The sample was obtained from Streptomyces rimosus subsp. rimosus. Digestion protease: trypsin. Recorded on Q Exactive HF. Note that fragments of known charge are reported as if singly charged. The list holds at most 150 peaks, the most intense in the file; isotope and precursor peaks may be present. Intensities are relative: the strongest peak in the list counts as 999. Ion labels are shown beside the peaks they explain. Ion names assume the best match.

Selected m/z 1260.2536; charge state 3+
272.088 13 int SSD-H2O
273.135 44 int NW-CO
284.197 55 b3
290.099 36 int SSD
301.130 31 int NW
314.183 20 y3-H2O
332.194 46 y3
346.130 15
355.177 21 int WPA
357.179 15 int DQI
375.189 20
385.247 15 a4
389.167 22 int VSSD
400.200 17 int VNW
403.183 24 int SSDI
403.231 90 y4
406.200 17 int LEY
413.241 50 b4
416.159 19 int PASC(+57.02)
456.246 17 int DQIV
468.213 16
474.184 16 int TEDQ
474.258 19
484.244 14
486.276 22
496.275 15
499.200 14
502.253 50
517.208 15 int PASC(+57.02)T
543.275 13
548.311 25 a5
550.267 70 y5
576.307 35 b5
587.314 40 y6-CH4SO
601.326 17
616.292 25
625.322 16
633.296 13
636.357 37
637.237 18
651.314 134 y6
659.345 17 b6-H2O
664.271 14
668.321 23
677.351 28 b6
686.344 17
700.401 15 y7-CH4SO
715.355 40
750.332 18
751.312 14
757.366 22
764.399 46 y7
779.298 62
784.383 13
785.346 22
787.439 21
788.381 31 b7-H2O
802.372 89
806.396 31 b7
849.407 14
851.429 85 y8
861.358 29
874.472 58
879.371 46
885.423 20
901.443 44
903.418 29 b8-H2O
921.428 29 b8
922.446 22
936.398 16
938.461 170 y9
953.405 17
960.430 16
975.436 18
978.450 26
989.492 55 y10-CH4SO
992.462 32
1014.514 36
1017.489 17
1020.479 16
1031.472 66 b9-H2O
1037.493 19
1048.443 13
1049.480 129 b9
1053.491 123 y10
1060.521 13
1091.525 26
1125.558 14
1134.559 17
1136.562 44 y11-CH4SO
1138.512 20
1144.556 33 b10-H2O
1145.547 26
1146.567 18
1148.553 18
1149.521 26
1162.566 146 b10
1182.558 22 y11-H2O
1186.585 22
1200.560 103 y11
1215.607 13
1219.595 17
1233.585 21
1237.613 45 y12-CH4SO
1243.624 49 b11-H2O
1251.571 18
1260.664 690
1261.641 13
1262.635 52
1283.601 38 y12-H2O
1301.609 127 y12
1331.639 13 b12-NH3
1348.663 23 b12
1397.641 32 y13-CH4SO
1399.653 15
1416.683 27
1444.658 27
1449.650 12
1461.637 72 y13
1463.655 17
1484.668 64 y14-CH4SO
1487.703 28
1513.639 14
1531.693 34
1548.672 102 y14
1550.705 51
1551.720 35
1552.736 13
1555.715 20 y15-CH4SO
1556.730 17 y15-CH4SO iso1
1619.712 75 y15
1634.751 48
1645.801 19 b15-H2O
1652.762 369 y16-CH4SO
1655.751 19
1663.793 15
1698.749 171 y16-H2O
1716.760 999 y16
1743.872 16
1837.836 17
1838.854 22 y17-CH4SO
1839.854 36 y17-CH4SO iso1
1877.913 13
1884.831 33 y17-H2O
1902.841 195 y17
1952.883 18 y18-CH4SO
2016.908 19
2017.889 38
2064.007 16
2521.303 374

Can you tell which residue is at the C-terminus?
It is lysine (K).

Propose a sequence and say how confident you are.
GILEYTEDQIVSSDIVNWPASC(+57.02)TFDSSLTM(+15.99)AQGK, probability 99%

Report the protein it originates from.
Glyceraldehyde-3-phosphate dehydrogenase 2 (gap2, A0ABY3Z951), residues 272 to 305.